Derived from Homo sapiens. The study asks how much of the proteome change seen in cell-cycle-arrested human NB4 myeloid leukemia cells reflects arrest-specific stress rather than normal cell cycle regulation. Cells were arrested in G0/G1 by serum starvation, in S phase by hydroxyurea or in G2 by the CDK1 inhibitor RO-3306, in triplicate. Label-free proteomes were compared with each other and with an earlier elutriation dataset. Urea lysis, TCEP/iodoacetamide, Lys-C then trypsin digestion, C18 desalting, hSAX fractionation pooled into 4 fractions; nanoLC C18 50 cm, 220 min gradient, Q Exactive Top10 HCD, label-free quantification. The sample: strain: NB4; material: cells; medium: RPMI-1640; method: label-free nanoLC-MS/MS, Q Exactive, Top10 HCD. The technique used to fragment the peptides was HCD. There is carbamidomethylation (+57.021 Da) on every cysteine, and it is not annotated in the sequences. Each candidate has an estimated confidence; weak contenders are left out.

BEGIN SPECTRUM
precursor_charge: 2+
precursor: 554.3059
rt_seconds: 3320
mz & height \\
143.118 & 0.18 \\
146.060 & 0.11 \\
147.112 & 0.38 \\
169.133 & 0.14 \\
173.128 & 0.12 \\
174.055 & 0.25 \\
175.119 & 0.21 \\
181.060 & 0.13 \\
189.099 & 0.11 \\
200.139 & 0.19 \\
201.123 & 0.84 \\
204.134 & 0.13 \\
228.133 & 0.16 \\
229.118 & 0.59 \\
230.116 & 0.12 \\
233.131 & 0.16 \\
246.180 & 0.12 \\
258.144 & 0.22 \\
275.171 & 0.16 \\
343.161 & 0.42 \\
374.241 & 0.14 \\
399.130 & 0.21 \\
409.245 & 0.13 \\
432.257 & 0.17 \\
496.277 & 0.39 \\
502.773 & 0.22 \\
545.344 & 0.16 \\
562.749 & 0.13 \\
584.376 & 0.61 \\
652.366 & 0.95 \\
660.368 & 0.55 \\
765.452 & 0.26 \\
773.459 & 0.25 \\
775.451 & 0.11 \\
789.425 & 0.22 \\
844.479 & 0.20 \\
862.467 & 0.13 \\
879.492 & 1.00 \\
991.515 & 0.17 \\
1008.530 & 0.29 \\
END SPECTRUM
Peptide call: VENLGVSYVK
Confidence in the match: very high
Elemental formula: C50H82N12O16
Mass error: +0.1 ppm
Matched intensity: 55%
Backbone bonds with an ion: 8 of 9
Protein: DNA primase large subunit (PRIM2, P49643)
Residues: 56-65
Measured neutral mass: 1106.597 Da
Order not fixed by the main ion series: G5-V6
Labelled peaks: 879.49 -> y8, 652.37 -> y6, 201.12 -> a2, 229.12 -> b2, 343.16 -> b3, 496.28 -> y4, 147.11 -> y1, 1008.53 -> y9, 765.45 -> y7, 200.14 -> internal NL-CO, 991.52 -> y9-NH3, 228.13 -> internal NL, 862.47 -> y8-NH3, 409.25 -> y3, 246.18 -> y2